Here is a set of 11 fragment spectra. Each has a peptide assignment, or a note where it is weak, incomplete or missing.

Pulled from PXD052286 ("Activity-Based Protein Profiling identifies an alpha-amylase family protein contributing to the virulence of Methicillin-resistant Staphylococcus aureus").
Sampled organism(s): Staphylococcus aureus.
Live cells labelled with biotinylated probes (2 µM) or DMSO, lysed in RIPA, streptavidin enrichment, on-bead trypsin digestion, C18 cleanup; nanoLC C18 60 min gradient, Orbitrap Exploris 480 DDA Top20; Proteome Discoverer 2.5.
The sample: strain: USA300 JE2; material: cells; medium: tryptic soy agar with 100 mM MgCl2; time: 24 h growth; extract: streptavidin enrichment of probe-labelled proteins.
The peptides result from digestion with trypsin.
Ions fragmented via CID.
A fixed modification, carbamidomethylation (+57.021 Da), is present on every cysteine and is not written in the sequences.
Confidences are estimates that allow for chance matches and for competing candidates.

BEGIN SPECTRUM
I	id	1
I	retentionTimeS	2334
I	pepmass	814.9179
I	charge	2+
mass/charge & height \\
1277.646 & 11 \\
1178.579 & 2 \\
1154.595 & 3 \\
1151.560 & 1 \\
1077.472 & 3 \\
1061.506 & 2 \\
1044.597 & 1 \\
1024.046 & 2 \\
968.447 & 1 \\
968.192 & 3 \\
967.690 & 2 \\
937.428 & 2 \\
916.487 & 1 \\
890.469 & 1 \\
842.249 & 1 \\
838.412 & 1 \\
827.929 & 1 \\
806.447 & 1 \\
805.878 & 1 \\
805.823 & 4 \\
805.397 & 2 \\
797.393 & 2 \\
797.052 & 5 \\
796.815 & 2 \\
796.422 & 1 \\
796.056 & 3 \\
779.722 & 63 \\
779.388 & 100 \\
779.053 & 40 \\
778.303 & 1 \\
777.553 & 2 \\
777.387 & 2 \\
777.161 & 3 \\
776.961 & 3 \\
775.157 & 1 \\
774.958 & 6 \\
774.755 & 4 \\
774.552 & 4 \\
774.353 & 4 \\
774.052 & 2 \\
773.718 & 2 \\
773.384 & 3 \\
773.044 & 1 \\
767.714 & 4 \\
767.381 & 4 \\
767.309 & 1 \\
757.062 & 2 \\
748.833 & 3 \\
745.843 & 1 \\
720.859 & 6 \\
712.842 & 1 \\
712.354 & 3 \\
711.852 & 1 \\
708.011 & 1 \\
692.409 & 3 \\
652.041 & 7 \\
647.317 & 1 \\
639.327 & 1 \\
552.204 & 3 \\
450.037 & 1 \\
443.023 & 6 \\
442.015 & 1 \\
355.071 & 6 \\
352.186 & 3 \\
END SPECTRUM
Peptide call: HINITLENNEVYGL - 0.60
Explained peaks: {"b11": 1277.65, "b12(2+)": 720.86, "b6": 692.41, "y3": 352.19, "y8": 937.43, "b10": 1178.58, "y10": 1151.56, "b11(2+)": 639.33, "b12-18(2+)": 711.85}

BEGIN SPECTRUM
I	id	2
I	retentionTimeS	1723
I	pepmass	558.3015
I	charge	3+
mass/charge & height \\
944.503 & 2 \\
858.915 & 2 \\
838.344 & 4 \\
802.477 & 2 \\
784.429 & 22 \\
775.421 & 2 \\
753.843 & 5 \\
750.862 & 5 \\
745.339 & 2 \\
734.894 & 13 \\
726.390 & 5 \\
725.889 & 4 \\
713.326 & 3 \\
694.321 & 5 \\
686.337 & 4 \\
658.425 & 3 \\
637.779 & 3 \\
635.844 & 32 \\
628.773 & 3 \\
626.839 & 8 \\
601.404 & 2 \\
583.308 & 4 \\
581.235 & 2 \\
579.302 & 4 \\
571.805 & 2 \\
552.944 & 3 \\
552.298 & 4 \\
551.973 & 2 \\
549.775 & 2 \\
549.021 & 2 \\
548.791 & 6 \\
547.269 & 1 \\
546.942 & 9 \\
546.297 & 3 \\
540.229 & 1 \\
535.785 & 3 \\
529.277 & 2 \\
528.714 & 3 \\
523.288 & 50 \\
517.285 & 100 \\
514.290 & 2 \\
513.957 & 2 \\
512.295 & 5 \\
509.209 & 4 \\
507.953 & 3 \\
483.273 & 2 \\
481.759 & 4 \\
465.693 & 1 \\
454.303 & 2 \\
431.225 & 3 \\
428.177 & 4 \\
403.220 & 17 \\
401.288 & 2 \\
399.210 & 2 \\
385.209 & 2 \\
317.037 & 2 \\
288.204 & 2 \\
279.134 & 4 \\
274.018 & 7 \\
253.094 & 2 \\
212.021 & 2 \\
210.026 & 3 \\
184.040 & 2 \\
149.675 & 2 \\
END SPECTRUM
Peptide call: RPKPDYELASIPTVS - 0.80
Explained peaks: {"b11(2+)": 635.84, "b14(2+)": 784.43, "y4": 403.22, "b13(2+)": 734.89, "b11-18(2+)": 626.84, "b13-18(2+) M+1": 726.39, "b13-18(2+)": 725.89, "precursor-18(3+)": 552.30, "b10(2+)": 579.30, "b9(2+)": 535.79, "y4-18": 385.21, "b14-18(2+)": 775.42}

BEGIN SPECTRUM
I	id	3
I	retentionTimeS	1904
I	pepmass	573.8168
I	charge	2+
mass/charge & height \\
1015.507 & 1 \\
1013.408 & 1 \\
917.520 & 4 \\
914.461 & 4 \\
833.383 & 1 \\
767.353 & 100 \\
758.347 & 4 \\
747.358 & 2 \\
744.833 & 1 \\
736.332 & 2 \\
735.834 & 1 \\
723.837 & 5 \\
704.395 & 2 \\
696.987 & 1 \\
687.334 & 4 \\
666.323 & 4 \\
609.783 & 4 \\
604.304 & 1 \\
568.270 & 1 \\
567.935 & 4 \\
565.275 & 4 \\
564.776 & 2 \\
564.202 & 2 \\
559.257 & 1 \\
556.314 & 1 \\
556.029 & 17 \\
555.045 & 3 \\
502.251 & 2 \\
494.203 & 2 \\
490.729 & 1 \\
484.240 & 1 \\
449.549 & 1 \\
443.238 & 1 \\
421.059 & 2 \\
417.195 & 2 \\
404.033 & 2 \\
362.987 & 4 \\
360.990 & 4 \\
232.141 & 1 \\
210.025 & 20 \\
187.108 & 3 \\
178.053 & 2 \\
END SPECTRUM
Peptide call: SGFVSIIGRPN - 0.45
Explained peaks: {"b9": 917.52, "b7": 704.40, "y4": 443.24, "y5": 556.31}

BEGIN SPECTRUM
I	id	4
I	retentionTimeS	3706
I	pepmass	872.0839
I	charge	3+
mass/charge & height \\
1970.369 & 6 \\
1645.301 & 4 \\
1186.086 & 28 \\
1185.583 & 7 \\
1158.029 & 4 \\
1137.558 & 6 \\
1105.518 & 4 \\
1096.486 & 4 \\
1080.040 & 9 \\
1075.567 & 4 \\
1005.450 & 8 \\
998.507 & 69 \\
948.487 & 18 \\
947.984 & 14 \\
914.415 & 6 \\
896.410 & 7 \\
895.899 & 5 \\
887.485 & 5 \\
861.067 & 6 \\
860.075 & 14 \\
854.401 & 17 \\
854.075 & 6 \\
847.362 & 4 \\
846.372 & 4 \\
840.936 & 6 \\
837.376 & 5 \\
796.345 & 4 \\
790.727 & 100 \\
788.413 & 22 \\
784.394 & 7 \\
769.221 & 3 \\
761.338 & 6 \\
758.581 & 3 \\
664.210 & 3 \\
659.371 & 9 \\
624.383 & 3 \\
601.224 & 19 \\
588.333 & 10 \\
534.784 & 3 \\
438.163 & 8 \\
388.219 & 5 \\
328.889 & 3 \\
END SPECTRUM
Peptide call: EDPNYTDVIELDLSTVEASLSGPK with a sodium ion in place of a proton (+21.982 Da) (unlocalised) - 0.90
From protein: Aconitate hydratase A (acnA, P63433); Protein's organism: Staphylococcus aureus
Explained peaks: {"y22(3+)": 790.73, "y19(2+)": 998.51, "y8": 788.41, "b5-18": 601.22, "y18(2+) M+1": 948.49, "y18(2+)": 947.98, "y6": 588.33, "y7": 659.37, "y20(2+)": 1080.04, "b4-18": 438.16, "y22(2+)": 1185.58, "y15(2+)": 784.39, "y16(2+)": 840.94, "y9": 887.49, "y4": 388.22, "y11": 1075.57}

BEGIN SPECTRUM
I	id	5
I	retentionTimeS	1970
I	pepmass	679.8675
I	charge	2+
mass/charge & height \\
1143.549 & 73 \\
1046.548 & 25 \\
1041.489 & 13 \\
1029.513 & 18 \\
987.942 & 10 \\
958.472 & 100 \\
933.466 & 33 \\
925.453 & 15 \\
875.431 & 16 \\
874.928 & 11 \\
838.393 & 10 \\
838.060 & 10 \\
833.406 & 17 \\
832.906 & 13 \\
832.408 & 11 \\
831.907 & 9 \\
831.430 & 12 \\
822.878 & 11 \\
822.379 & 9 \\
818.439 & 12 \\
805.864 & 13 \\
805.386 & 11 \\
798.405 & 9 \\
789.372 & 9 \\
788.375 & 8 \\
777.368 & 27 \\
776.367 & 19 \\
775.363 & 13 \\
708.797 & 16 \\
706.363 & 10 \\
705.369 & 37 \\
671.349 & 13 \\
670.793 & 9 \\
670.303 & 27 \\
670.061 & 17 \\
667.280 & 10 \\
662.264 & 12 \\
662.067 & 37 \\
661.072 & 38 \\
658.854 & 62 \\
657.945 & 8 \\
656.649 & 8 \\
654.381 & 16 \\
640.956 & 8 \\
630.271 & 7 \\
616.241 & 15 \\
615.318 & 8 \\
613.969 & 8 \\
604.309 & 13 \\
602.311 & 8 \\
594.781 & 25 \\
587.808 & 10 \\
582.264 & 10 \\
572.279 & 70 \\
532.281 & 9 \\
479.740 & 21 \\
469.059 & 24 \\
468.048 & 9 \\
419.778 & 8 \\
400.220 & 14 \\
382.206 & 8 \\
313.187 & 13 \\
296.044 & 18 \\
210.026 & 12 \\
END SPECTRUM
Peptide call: IAQIDITNLDSR - 0.90
Cleavages seen: 6 of 11; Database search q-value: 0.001
Explained peaks: {"y8": 933.47, "y9": 1046.55, "y9-17": 1029.51, "b6": 654.38, "y5": 604.31, "b3": 313.19, "precursor-17(2+)": 671.35, "y7": 818.44, "y10(2+)": 587.81}

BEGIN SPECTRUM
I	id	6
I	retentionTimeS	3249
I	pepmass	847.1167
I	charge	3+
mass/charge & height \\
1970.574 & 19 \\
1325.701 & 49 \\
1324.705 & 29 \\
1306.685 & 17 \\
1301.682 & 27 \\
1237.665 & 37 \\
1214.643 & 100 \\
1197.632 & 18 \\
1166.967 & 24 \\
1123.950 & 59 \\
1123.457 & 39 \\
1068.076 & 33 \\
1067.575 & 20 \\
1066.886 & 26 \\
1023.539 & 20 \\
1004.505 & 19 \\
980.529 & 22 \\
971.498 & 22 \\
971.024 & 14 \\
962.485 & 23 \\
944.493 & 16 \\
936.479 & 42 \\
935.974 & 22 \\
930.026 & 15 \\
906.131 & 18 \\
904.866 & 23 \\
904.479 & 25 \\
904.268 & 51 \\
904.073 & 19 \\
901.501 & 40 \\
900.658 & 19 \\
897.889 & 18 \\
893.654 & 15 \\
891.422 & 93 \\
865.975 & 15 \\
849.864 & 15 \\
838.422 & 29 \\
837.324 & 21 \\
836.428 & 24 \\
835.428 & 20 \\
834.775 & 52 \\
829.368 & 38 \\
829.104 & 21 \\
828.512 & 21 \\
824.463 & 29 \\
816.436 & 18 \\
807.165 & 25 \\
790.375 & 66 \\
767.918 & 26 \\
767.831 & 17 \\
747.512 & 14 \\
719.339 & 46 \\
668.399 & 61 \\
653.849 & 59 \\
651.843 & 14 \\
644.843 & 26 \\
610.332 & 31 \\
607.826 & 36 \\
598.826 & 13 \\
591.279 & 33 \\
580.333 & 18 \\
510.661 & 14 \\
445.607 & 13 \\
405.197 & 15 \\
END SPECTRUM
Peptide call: QILELAPEELTSPLLTAQWEEK with an M+1 precursor - 0.99
Cleavages seen: 11 of 21; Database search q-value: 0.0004; From protein: DNA topoisomerase 3 (topB, Q99S17); Protein's organism: Staphylococcus aureus
Explained peaks: {"y10": 1214.64, "y7": 891.42, "y6": 790.38, "b6": 668.40, "b12 M+1": 1325.70, "y5": 719.34, "y16(2+) M+1": 936.48, "b11": 1237.67, "y10(2+)": 607.83, "y4": 591.28, "b12": 1324.71, "y11": 1301.68, "y17-18(2+)": 962.49, "y16(2+)": 935.97, "y17(2+)": 971.50, "b9": 1023.54, "y8": 1004.51, "b5-17": 580.33, "b12-18": 1306.69, "y3": 405.20, "y10-18(2+)": 598.83}

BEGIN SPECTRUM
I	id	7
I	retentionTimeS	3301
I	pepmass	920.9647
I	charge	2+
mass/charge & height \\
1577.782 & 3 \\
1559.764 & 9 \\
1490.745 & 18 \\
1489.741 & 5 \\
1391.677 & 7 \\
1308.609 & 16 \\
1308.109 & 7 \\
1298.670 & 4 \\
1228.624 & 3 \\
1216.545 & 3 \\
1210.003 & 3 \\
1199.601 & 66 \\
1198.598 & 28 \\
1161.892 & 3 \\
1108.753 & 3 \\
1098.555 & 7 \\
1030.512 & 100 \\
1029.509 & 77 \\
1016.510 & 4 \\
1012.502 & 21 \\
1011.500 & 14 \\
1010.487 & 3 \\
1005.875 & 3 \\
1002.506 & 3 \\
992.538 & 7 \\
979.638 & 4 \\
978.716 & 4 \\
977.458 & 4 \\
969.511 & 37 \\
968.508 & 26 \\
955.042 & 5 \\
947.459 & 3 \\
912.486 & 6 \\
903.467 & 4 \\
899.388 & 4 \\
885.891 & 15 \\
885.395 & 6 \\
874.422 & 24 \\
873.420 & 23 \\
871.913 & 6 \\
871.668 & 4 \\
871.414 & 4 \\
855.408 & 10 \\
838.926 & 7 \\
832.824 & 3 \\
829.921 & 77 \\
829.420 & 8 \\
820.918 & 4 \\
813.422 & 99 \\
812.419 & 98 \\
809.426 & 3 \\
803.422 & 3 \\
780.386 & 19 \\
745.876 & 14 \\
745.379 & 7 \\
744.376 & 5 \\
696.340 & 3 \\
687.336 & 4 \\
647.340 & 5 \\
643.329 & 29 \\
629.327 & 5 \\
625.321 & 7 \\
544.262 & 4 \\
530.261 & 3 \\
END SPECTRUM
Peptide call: EITEAVTEGVPTYVSVF - 0.90
Cleavages seen: 6 of 16; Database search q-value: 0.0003
Explained peaks: {"y7 M+1": 813.42, "y7": 812.42, "b10": 1029.51, "b6": 643.33, "y11": 1198.60, "y9": 968.51, "b8 M+1": 874.42, "b8": 873.42, "b10-18": 1011.50, "b8-18": 855.41, "b6-18": 625.32, "int. PTYVSV": 647.34, "b7": 744.38, "b14": 1489.74, "b5": 544.26}

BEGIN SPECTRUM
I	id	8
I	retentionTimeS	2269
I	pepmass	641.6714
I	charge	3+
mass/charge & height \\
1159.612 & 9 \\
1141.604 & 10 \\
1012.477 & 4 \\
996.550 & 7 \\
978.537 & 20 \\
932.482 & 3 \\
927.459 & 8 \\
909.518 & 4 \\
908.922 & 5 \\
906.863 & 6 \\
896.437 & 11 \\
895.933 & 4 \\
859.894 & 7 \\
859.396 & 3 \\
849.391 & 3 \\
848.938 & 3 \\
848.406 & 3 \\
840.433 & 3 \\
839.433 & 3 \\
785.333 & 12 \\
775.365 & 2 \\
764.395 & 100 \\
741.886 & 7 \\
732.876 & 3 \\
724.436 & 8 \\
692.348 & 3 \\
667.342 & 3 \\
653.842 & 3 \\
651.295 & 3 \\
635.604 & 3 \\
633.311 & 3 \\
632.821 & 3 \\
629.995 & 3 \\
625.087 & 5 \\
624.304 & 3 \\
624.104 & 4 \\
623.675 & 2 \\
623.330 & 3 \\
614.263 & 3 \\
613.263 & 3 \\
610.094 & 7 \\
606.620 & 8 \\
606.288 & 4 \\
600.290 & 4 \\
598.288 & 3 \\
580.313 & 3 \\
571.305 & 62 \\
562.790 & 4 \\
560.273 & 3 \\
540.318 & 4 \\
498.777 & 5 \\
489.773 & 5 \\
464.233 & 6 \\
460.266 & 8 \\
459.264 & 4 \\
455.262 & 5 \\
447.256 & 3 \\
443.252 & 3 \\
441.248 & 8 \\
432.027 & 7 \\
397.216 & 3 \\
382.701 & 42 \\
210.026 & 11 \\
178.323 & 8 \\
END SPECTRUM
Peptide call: NLNVVAINASYPPETIAH - 0.90
Cleavages seen: 7 of 17; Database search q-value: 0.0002; From protein: Glyceraldehyde-3-phosphate dehydrogenase 2 (gapA2, P64180); Protein's organism: Staphylococcus aureus
Explained peaks: {"y7": 764.40, "y7(2+)": 382.70, "b10-18": 978.54, "b11-18": 1141.60, "b11": 1159.61, "b4": 441.25, "y8": 927.46, "b7": 724.44, "b10": 996.55, "y14(2+)": 741.89, "y8(2+)": 464.23, "b5": 540.32, "y11(2+)": 600.29, "b9": 909.52, "y6": 667.34, "y16-18(2+)": 839.43, "y14-18(2+)": 732.88, "y13(2+)": 692.35}

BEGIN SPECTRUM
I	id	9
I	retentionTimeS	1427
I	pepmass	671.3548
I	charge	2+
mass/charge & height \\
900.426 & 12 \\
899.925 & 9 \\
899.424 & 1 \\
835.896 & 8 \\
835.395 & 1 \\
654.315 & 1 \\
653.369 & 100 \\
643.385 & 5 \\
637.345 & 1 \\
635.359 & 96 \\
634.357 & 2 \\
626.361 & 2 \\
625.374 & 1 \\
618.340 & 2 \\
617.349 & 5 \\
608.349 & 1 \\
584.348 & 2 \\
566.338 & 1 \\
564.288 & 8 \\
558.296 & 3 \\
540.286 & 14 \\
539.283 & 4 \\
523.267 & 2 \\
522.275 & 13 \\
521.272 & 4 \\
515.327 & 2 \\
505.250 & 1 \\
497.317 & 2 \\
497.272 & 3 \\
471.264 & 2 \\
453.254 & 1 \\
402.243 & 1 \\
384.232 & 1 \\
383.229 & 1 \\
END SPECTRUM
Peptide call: ITPENATTEIPR - 0.60
Explained peaks: {"y10(2+)": 564.29, "y4-17": 497.27}

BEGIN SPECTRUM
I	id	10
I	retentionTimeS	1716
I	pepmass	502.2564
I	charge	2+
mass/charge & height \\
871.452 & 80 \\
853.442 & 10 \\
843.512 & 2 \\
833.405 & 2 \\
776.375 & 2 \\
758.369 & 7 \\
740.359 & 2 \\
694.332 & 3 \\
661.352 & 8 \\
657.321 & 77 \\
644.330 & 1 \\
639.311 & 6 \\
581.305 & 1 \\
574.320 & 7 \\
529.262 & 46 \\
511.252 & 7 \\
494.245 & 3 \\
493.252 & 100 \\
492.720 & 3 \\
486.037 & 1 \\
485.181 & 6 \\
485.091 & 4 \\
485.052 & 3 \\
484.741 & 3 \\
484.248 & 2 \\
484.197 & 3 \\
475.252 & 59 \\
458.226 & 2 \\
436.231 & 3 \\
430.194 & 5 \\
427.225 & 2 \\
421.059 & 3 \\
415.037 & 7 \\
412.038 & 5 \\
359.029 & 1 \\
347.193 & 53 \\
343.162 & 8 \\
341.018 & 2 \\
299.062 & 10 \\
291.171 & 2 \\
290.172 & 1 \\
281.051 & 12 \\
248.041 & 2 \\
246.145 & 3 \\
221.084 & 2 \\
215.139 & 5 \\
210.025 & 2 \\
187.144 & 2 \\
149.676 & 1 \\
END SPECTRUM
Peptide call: GIGDSVQTLN - 0.99
Cleavages seen: 8 of 9; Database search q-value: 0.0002; From protein: UPF0478 protein SAV1739 (SAV1739, Q99TC5); Protein's organism: Staphylococcus aureus
Explained peaks: {"precursor-18(2+)": 493.25, "b9": 871.45, "b7": 657.32, "y4": 475.25, "y3": 347.19, "b6": 529.26, "b9-18": 853.44, "y6": 661.35, "b4": 343.16, "b6-18": 511.25, "y5": 574.32, "b8": 758.37, "b7-18": 639.31, "int. TL": 215.14, "b5": 430.19, "y2": 246.15, "int. TL-28": 187.14, "y4-17": 458.23, "y8": 833.41, "y7": 776.38, "b8-18": 740.36, "y6-17": 644.33}

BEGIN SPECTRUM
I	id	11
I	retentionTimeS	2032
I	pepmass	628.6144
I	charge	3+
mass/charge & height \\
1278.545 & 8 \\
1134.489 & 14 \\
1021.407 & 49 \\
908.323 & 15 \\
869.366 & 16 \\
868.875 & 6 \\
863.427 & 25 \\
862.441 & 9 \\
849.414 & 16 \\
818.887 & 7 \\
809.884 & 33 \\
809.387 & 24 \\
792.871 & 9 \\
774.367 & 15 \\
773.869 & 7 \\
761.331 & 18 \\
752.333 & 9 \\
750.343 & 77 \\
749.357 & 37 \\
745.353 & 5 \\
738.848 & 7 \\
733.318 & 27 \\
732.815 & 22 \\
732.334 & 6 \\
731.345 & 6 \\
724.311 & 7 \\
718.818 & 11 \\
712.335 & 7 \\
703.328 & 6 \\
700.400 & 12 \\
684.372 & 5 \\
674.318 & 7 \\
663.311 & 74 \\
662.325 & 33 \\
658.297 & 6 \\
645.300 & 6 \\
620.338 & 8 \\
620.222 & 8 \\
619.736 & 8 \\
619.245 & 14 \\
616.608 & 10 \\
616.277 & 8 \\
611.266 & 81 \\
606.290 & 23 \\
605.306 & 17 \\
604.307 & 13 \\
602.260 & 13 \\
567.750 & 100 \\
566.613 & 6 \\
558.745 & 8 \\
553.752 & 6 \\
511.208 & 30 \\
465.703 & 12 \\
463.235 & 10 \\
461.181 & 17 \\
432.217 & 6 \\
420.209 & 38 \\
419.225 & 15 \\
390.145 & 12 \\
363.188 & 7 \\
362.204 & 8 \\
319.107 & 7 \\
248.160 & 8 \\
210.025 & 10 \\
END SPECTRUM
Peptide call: SCAAAGTECLISGWGN(deam)TK - 0.65
Explained peaks: {"y7": 750.34, "y6": 663.31, "b10": 1021.41, "y4": 420.21, "y16-18(2+)": 809.88, "y7-17": 733.32, "y8": 863.43, "y5": 606.29, "b5": 461.18, "b9": 908.32, "y15-18(2+)": 774.37, "b7": 619.25, "b11": 1134.49, "b4": 390.15, "y2": 248.16, "b13": 1278.55, "b3": 319.11, "y16(2+)": 818.89, "y3": 363.19, "y14-18(2+)": 738.85, "y13(2+)": 712.34, "y13-18(2+)": 703.33, "y6-18": 645.30, "y7-18": 732.33, "y8(2+)": 432.22}